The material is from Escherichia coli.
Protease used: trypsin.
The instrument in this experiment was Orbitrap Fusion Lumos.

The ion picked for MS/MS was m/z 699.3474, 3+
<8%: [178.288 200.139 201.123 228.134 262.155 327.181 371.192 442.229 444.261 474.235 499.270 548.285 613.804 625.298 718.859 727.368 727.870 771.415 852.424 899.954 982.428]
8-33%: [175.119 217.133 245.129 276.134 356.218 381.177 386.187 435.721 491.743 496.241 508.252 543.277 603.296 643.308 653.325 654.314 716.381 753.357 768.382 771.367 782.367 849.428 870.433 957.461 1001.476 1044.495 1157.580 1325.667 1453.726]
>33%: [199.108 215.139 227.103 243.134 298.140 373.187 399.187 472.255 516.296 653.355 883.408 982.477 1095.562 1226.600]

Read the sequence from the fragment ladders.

In neutral form, the 3+ precursor at m/z 699.3474 has a mass of 2095.020 Da.

Start at 19.018 (water plus a proton) and follow the y series from the C-terminus:
y1 175.119: +156.101 = R
y? 516.296: +341.177 = an unresolved gap
y? 653.355: +137.059 = H
y? 768.382: +115.027 = D
y? 883.408: +115.026 = D
y? 982.477: +99.069 = V
y? 1095.562: +113.085 = L/I
y? 1226.600: +131.038 = M
y? 1325.667: +99.067 = V
y? 1453.726: +128.059 = Q
MH+ - last y ion: 642.30 = an unresolved gap

The b ladder begins at 1.007 (a proton) and is read from the N-terminus:
b2 227.103: +226.096 = a gap that may be E + P (this step gives no order)
b3 298.140: +71.037 = A
b4 399.187: +101.047 = T
b5 496.241: +97.054 = P
b6 643.308: +147.067 = F
b7 771.367: +128.059 = Q
b8 870.433: +99.066 = V
b9 1001.476: +131.043 = M

The steps fix <226.096>ATPFQVMLVDDH<341.177>R, where a mass stands for residues that they leave open. Mass does not tell L from I, so L stands for either.

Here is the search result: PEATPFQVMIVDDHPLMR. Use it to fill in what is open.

226.096 Da is PE, whose residues add up to 226.095.
341.177 Da is PLM, whose residues add up to 341.177.
Peptide mass: 2095.023 Da (calculated).

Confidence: very strong
Fragment ions:
* 175.119 = y1
* 516.296 = y4
* 653.355 = y5
* 327.181 = y5++
* 768.382 = y6
* 883.408 = y7
* 982.477 = y8
* 491.743 = y8++
* 1095.562 = y9
* 548.285 = y9++
* 1226.600 = y10
* 613.804 = y10++
* 1325.667 = y11
* 1453.726 = y12
* 727.368 = y12++
* 849.428 = y14++
* 899.954 = y15++
* 227.103 = b2
* 298.140 = b3
* 399.187 = b4
* 496.241 = b5
* 643.308 = b6
* 771.367 = b7
* 870.433 = b8
* 1001.476 = b9
* 499.270 = y4-NH3
* 718.859 = y12-NH3++
* 381.177 = b4-H2O
* 625.298 = b6-H2O
* 753.357 = b7-H2O
* 852.424 = b8-H2O
* 782.367 = b14-NH3++
* 199.108 = a2
* 371.192 = a4
* 200.139 = internal-QV-CO
* 217.133 = internal-PF-CO
* 228.134 = internal-QV
* 245.129 = internal-PF
* 276.134 = internal-FQ
* 373.187 = internal-PFQ
* 472.255 = internal-PFQV
* 474.235 = internal-TPFQ
* 603.296 = internal-PFQVM
* 716.381 = internal-PFQVMI
* 727.870 = y12++ iso1